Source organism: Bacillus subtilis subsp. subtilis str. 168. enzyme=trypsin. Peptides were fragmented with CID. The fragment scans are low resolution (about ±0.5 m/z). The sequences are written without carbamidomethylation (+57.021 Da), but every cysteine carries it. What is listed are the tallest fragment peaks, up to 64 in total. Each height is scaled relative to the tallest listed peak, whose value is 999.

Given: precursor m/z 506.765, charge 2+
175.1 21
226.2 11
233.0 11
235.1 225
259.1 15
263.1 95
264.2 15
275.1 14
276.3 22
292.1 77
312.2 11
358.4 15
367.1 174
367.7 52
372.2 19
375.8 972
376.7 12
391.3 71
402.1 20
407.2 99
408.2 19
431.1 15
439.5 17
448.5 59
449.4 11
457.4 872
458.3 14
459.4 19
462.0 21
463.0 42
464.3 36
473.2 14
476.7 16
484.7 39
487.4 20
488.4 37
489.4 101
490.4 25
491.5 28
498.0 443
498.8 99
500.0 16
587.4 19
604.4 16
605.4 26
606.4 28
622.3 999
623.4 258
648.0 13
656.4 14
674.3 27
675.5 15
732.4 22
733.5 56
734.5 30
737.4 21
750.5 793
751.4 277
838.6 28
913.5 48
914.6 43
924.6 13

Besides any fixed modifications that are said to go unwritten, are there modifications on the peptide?
No modification to report.

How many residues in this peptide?
A total of 8 residues.

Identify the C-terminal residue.
Arginine (R)

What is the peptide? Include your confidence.
VYKNTMTR
Confidence in the match: near certain

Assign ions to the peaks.
175.1 is y1; 235.1 is a2; 263.1 is b2; 276.3 is y2; 375.8 is y6 2+; 391.3 is b3; 407.2 is y3; 408.2 is y3 isotope; 457.4 is y7 2+; 498.0 is prec-H2O 2+; 606.4 is b5; 622.3 is y5; 623.4 is y5 isotope; 732.4 is y6-H2O; 733.5 is y6-NH3; 734.5 is y6-NH3 isotope; 737.4 is b6; 750.5 is y6; 751.4 is y6 isotope; 913.5 is y7

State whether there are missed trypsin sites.
Yes, 1: after K3.

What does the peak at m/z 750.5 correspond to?
m/z 750.5 is assigned as y6, that is, the last 6 residues (KNTMTR), charge 1+.

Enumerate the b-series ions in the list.
b2, b3, b5 and b6.